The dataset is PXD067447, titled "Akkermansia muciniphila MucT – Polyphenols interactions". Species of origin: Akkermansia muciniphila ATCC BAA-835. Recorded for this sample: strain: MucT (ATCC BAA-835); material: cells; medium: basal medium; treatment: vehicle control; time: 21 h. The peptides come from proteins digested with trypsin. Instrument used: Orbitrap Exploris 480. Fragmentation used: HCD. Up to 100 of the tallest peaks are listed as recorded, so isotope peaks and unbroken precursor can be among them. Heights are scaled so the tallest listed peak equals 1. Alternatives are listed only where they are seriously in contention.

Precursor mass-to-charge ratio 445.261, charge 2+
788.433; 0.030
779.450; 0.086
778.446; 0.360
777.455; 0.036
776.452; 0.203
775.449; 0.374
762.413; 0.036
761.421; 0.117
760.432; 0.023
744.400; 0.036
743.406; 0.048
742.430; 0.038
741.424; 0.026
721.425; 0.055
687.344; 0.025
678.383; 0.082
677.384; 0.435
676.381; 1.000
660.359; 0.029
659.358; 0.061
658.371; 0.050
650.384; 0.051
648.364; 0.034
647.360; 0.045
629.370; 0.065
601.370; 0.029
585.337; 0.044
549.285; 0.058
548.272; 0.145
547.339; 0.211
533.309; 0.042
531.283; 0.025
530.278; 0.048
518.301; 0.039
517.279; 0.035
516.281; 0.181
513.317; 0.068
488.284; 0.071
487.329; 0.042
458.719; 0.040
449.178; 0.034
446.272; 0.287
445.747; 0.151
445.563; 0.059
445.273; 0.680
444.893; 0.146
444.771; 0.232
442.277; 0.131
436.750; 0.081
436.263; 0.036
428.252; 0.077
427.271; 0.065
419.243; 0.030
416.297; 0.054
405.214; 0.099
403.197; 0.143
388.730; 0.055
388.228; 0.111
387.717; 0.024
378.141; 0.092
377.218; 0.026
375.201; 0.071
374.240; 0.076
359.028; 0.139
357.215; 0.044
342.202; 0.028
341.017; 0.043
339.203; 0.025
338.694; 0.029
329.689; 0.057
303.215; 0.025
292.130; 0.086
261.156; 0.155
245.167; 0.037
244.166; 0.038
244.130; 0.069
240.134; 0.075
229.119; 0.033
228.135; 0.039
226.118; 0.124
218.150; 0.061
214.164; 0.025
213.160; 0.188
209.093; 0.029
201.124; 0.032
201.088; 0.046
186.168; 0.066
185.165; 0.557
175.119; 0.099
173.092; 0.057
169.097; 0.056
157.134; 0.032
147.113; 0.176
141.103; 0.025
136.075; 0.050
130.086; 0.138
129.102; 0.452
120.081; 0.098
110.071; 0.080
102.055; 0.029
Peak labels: no ion series assigned
What it could be: no reliable match
Neutral mass: 888.507 Da